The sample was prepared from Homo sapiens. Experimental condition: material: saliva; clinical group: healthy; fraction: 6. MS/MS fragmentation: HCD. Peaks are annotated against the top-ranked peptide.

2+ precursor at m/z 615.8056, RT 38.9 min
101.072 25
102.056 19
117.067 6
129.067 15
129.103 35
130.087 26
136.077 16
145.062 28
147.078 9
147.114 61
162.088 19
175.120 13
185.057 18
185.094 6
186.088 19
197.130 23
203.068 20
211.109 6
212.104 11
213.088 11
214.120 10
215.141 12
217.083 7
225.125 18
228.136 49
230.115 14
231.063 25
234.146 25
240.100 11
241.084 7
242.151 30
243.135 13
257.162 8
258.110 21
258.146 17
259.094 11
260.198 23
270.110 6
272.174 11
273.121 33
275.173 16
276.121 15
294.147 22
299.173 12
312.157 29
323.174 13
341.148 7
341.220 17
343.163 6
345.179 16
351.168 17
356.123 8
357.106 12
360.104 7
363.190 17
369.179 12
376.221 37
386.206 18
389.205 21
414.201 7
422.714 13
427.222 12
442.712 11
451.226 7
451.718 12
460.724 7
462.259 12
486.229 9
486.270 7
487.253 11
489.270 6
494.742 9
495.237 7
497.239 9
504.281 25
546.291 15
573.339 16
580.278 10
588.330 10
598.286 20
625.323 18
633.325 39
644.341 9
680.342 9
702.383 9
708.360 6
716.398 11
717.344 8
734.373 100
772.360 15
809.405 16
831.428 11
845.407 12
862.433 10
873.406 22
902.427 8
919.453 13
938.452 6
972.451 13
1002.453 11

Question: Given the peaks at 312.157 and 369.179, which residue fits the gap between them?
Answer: The step is 57.022; glycine (G) has residue mass 57.021 and matches it.

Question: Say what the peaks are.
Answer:
mz,ion
147.114,y(1)
275.173,y(2)
376.221,y(3)
504.281,y(4)
633.325,y(5)
734.373,y(6)
862.433,y(7)
919.453,y(8)
225.125,b(2)
312.157,b(3)
369.179,b(4)
497.239,b(5)
598.286,b(6)
129.103,y(1)-H2O
130.087,y(1)-NH3
257.162,y(2)-H2O
258.146,y(2)-NH3
486.270,y(4)-H2O
487.253,y(4)-NH3
717.344,y(6)-NH3
845.407,y(7)-NH3
422.714,y(7)-H2O++
902.427,y(8)-NH3
451.226,y(8)-H2O++
451.718,y(8)-NH3++
494.742,y(9)-H2O++
495.237,y(9)-NH3++
294.147,b(3)-H2O
351.168,b(4)-H2O
580.278,b(6)-H2O
197.130,a(2)
273.121,internal SGQ
386.206,internal LSGQ
101.072,immonium Q
102.056,immonium E

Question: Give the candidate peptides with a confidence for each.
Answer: (pyro)-QLSGQTEQTQK - very high

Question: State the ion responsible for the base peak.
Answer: m/z 734.373 = y(6); the last 6 residues (TEQTQK), charge 1+.